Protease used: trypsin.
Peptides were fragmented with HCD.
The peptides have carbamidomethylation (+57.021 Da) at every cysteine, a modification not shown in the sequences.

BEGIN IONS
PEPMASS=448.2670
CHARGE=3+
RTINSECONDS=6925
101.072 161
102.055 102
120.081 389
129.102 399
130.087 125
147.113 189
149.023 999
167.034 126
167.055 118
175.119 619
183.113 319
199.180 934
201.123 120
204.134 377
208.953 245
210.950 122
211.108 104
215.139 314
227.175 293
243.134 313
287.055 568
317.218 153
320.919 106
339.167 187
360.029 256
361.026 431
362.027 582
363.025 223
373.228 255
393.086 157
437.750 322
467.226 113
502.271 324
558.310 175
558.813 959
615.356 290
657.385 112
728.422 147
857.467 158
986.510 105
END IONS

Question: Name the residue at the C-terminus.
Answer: R = arginine.

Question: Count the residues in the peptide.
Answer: Residues: 11.

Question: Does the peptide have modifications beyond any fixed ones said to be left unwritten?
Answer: No.

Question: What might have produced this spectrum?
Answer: LLLEEAVMLRR (prob. 99%)

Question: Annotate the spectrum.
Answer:
* 102.055 = Imm-E
* 175.119 = y1
* 199.180 = a2
* 227.175 = b2
* 373.228 = y6²⁺
* 437.750 = y7²⁺
* 502.271 = y8²⁺
* 558.813 = y9²⁺
* 615.356 = y10²⁺
* 657.385 = y5-NH3
* 728.422 = y6-NH3
* 857.467 = y7-NH3
* 986.510 = y8-NH3

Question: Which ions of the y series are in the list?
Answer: y1, y6, y7, y8, y9 and y10.

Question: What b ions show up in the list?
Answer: b2.

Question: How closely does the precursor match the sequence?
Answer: The calculated value is m/z 448.2674, and the resulting error is -0.8 ppm.